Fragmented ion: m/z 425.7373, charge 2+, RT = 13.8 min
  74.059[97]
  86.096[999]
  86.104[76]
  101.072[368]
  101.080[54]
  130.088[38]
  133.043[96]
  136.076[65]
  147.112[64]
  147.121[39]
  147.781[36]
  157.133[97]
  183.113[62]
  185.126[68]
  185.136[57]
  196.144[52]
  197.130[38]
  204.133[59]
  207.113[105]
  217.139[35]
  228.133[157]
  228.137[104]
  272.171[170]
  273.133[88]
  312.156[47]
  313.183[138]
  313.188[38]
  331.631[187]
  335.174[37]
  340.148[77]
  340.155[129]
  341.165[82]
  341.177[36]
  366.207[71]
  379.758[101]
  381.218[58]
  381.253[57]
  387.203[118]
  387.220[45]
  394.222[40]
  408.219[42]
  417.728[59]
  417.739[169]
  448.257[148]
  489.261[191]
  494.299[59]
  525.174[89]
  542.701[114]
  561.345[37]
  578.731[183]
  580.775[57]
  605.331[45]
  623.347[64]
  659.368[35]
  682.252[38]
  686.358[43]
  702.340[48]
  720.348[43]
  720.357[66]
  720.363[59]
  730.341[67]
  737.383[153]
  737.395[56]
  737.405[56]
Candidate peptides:
#1 LNELSFK	98%
Share of listed intensity explained: 29% | Cleavages seen: 5 of 6
Fragment matches:
  74.059[97] "unknown"
  86.096[999] "imm(L/I)"
  86.104[76] "unknown"
  101.072[368] "unknown"
  101.080[54] "unknown"
  130.088[38] "y1-NH3"
  133.043[96] "unknown"
  136.076[65] "unknown"
  147.112[64] "y1"
  147.121[39] "unknown"
  147.781[36] "unknown"
  157.133[97] "unknown"
  183.113[62] "unknown"
  185.126[68] "unknown"
  185.136[57] "unknown"
  196.144[52] "unknown"
  197.130[38] "unknown"
  204.133[59] "unknown"
  207.113[105] "unknown"
  217.139[35] "unknown"
  228.133[157] "b2"
  228.137[104] "unknown"
  272.171[170] "unknown"
  273.133[88] "unknown"
  312.156[47] "unknown"
  313.183[138] "unknown"
  313.188[38] "unknown"
  331.631[187] "unknown"
  335.174[37] "unknown"
  340.148[77] "b3-NH3"
  340.155[129] "unknown"
  341.165[82] "unknown"
  341.177[36] "unknown"
  366.207[71] "unknown"
  379.758[101] "unknown"
  381.218[58] "y3"
  381.253[57] "unknown"
  387.203[118] "unknown"
  387.220[45] "unknown"
  394.222[40] "unknown"
  408.219[42] "unknown"
  417.728[59] "unknown"
  417.739[169] "unknown"
  448.257[148] "unknown"
  489.261[191] "unknown"
  494.299[59] "y4"
  525.174[89] "unknown"
  542.701[114] "unknown"
  561.345[37] "unknown"
  578.731[183] "unknown"
  580.775[57] "unknown"
  605.331[45] "y5-H2O"
  623.347[64] "y5"
  659.368[35] "unknown"
  682.252[38] "unknown"
  686.358[43] "b6-H2O"
  702.340[48] "unknown"
  720.348[43] "unknown"
  720.357[66] "y6-NH3"
  720.363[59] "unknown"
  730.341[67] "unknown"
  737.383[153] "y6"
  737.395[56] "unknown"
  737.405[56] "unknown"

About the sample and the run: The sample under study is from Homo sapiens. Sample conditions: run type: pooled QC; method: iterative MS/MS, 8 µl injection, HSA/immunoglobulin depleted. Proteins were subjected to digestion with trypsin. Fragmentation: CID.